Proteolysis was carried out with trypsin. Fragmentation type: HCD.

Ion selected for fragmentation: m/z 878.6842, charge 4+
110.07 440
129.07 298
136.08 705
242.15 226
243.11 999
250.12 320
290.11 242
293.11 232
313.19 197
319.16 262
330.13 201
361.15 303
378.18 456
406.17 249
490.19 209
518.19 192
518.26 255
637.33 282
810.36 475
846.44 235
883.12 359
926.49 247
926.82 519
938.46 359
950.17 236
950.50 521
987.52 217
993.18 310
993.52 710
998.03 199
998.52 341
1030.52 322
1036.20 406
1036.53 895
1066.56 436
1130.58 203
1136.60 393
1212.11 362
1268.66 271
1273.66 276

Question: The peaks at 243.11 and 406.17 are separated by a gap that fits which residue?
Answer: The observed gap, 163.06, agrees with the residue mass of tyrosine (Y), 163.06.

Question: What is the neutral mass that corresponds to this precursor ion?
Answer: Neutral mass: 3510.708 Da; formula: (m/z − 1.00728) × 4.

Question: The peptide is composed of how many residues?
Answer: 30 residues long.

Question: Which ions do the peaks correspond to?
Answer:
110.07,imm H
129.07,b2
136.08,imm Y
242.15,internal-LQ
243.11,b3
293.11,internal-YE
313.19,internal-ALQ
319.16,y3
330.13,internal-EEA
378.18,a4
406.17,b4
518.19,b5-NH3
518.26,y5
637.33,y11++
810.36,y7
926.49,y23+++
938.46,y8
950.17,y24+++
950.50,y24+++ iso1
993.18,y25+++
993.52,y25+++ iso1
998.03,y17++
998.52,y17++ iso1
1036.20,y26+++
1036.53,y26+++ iso1
1066.56,y18++
1130.58,y19++
1136.60,y10
1212.11,y20++
1268.66,y21++
1273.66,y11

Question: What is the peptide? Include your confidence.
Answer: AGNYEEALQLYQHAVQYFLHVVKYEAQGDK
ID confidence: near certain, 99%
Other possibilities: none in contention

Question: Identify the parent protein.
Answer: Vacuolar protein sorting-associated protein 4B (VPS4B, O75351), residues 24 to 53.

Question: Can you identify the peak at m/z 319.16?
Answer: The m/z 319.16 peak is y3, meaning the last 3 residues (GDK), charge 1+.